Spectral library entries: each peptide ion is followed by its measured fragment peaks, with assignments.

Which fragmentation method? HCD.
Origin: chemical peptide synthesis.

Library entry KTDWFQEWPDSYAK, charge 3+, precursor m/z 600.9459
120.081	2 (Imm-F);
129.066	2;
129.102	3 (y1-18);
130.065	3;
132.081	1;
147.113	1 (y1);
159.092	46 (Imm-W);
187.087	5;
218.150	1 (y2);
241.082	2;
258.109	2 (int. QE);
270.124	1;
276.134	2 (int. FQ);
288.134	1 (int. EW-28);
298.119	3 (int. EW-18);
300.119	1 (int. PDS);
316.129	2 (int. EW);
317.155	1;
325.669	7;
339.666	1 (b5^2+);
340.666	32 (y6^2+);
345.177	2 (b3);
403.695	4 (b6^2+);
405.177	2 (int. FQE);
425.193	5 (y7-17^2+);
433.706	7 (y7^2+);
444.188	1 (int. QEW);
463.182	1 (int. PDSY);
468.216	4 (b7^2+);
468.246	5 (y4);
474.225	1;
531.257	6 (b4);
534.220	2 (int. PDSYA);
538.254	1;
538.746	5;
547.259	8;
552.746	2 (b8-17^2+);
553.249	3 (y9-18^2+);
561.257	5 (b8^2+);
562.929	2;
583.272	6 (y5);
591.255	2 (int. WFQE);
650.331	1 (a5);
662.314	2 (y6-18);
678.326	13 (b5);
680.325	100 (y6);
695.352	3;
789.359	1 (b6-17);
806.384	9 (b6);
866.404	12 (y7);
907.432	1 (a7);
917.415	2 (b7-18);
918.402	4 (b7-17);
935.426	37 (b7);
977.436	1 (y8-18);
995.448	8 (y8);
1104.485	1 (b8-17);
1121.505	5 (b8)
Chance of being right: 99%

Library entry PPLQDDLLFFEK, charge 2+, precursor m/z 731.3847
120.081	32 (Imm-F);
126.055	4;
129.102	19 (y1-18);
130.087	9 (y1-17);
147.113	37 (y1);
172.071	3;
173.128	3;
183.149	4 (int. PL-28);
185.165	7;
195.112	3 (b2);
201.123	6;
211.144	5 (int. PL);
213.159	5;
227.102	3;
240.134	5;
249.159	5;
258.145	18 (y2-18);
260.196	2;
269.186	3;
276.155	31 (y2);
277.118	7 (int. FE);
284.196	4;
288.119	2;
295.144	3 (int. FF);
308.197	9 (b3);
328.187	14;
330.125	3;
339.204	3 (int. PLQ);
353.218	12;
371.228	11;
399.260	7;
406.172	2;
423.224	32 (y3);
427.256	5;
436.256	13 (b4);
438.307	3;
456.318	11;
466.304	8;
484.310	9;
489.268	18 (int. DLLF);
516.783	2;
517.284	4;
517.788	5;
518.270	3;
520.278	9;
551.282	16 (b5);
570.292	20 (y4);
592.320	9;
592.824	33;
594.310	2;
630.858	2;
634.333	4 (y10^2+);
645.869	4;
648.299	4 (b6-18);
666.309	23 (b6);
672.411	9;
674.345	3 (y11-17^2+);
682.859	100 (y11^2+);
701.416	4;
708.889	4;
713.882	3;
722.379	18 (prec-18^2+);
722.879	21 (prec-18^2+ iso1);
725.877	3;
761.383	3 (b7-18);
779.392	8 (b7);
796.462	18 (y6);
814.505	6;
844.459	3;
845.459	3;
874.468	3 (b8-18);
880.475	3;
888.422	3;
892.477	36 (b8);
911.490	10 (y7);
943.546	11;
977.531	61;
991.568	3;
1011.549	3 (a9);
1026.510	10 (y8);
1032.558	9;
1033.563	23;
1034.565	27;
1039.546	45 (b9);
1056.625	5;
1076.608	2;
1137.549	2 (y9-17);
1143.664	5;
1147.637	4;
1154.570	12 (y9);
1158.617	2 (a10);
1169.601	2;
1184.641	3;
1186.616	17 (b10);
1247.658	4;
1248.652	8;
1267.655	10 (y10);
1315.659	24 (b11);
1333.673	4;
1364.707	10 (y11)
Chance of being right: 99%

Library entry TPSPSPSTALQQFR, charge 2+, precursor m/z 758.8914
122.638	1;
122.670	1;
147.112	1;
157.097	1 (int. PS-28);
171.113	6 (a2);
175.119	4 (y1);
185.091	2 (int. PS);
189.777	2;
189.798	1;
199.107	16 (b2);
242.150	2 (int. LQ);
258.144	1 (a3);
268.129	2 (b3-18);
272.125	2 (int. SPS);
286.140	14 (b3);
322.186	3 (y2);
342.927	4;
355.234	1;
383.191	1 (b4);
450.245	3 (y3);
452.216	1 (b5-18);
470.223	14 (b5);
524.282	10 (y9^2+);
558.796	3 (y10-18^2+);
565.384	1;
567.795	3 (y10^2+);
578.307	5 (y4);
607.325	1 (y11-18^2+);
616.325	54 (y11^2+);
619.328	1;
620.324	2;
620.806	1;
637.989	1;
646.276	1;
650.835	14 (y12-18^2+);
654.313	2 (b7);
659.335	1;
659.841	100 (y12^2+);
684.397	2;
691.387	4 (y5);
708.368	21 (y13^2+);
726.353	1;
727.339	1;
730.851	1;
731.343	1;
735.377	1;
736.362	1;
736.887	4;
737.368	4;
740.870	2;
741.369	4;
741.860	1;
743.886	3;
744.376	2;
749.374	8;
749.886	54 (prec-18^2+);
751.871	2;
752.958	3;
753.629	2;
756.362	1;
762.421	5 (y6);
764.716	2;
764.891	3;
796.987	1;
826.388	2 (b9);
842.383	1;
863.465	2 (y7);
899.047	1;
939.486	1 (b10);
950.497	1 (y8);
1012.032	1;
1021.571	1;
1022.614	1;
1024.710	1;
1025.118	1;
1025.840	1;
1026.466	1;
1027.292	1;
1032.881	1;
1033.141	1;
1047.560	21 (y9);
1061.510	1;
1067.526	2 (b11);
1084.826	1;
1085.542	1;
1089.256	1;
1134.603	5 (y10);
1135.592	2;
1231.312	1;
1231.639	21 (y11);
1318.677	10 (y12);
1342.688	1 (b13)
Chance of being right: 99%